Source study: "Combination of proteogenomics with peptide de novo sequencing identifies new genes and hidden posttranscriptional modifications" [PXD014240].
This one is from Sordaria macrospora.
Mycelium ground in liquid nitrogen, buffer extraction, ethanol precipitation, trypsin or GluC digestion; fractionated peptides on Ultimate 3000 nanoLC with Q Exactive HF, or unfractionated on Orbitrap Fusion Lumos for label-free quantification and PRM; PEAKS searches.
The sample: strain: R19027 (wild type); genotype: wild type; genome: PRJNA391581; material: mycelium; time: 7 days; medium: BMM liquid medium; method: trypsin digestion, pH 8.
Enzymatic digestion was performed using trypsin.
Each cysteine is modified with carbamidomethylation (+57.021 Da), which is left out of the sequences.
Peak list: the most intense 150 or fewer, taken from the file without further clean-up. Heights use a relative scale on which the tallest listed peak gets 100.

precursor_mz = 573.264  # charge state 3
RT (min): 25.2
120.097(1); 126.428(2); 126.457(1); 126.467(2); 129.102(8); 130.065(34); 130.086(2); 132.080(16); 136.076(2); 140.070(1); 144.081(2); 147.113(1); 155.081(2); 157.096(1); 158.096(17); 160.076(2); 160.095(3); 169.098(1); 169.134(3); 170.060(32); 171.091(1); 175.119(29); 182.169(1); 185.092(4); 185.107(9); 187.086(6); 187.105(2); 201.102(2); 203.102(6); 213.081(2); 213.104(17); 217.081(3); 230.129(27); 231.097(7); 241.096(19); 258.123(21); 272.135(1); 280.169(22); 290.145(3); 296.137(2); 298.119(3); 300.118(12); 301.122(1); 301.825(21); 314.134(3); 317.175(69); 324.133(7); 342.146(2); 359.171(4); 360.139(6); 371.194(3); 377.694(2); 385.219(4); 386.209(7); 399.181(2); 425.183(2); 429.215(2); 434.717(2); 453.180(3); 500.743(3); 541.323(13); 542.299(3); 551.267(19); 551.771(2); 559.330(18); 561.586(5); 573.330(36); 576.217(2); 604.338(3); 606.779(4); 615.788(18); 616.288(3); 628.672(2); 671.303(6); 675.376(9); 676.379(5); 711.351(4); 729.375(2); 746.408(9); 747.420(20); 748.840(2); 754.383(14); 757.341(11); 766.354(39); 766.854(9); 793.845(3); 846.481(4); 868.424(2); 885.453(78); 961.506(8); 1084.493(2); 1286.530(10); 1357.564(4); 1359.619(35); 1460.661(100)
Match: WATEETDNPDLRDR, probability 0.99
Chemical formula: C71H108N22O28
Theoretical neutral mass: 1716.7703 Da
Source protein: AP complex subunit beta (SMACR_07169, A0A8S8ZS10)
Position in protein: 524-537
Taxon: Sordaria macrospora
Observed mass: 1716.770 Da
Residues the ladder does not order: P9-D10, L11-R12
Peak identities: 175.119 (y1), 290.145 (y2), 559.330 (y4), 280.169 (y4^2), 386.209 (y6^2), 885.453 (y7), 500.743 (y8^2), 551.267 (y9^2), 615.788 (y10^2), 1359.619 (y11), 1460.661 (y12), 766.354 (y13^2), 258.123 (b2), 359.171 (b3), 272.135 (y2-H2O), 541.323 (y4-H2O), 542.299 (y4-NH3), 754.383 (y6-NH3), 377.694 (y6-NH3^2), 868.424 (y7-NH3), 434.717 (y7-NH3^2), 1084.493 (y9-NH3), 606.779 (y10-H2O^2), 671.303 (y11-H2O^2), 757.341 (y13-H2O^2), 230.129 (a2), 203.102 (internal TE-CO), 217.081 (internal TD), 231.097 (internal TE), 360.139 (internal TEE), 385.219 (internal DLR), 551.771 (y9^2 M+1), 616.288 (y10^2 M+1), 766.854 (y13^2 M+1)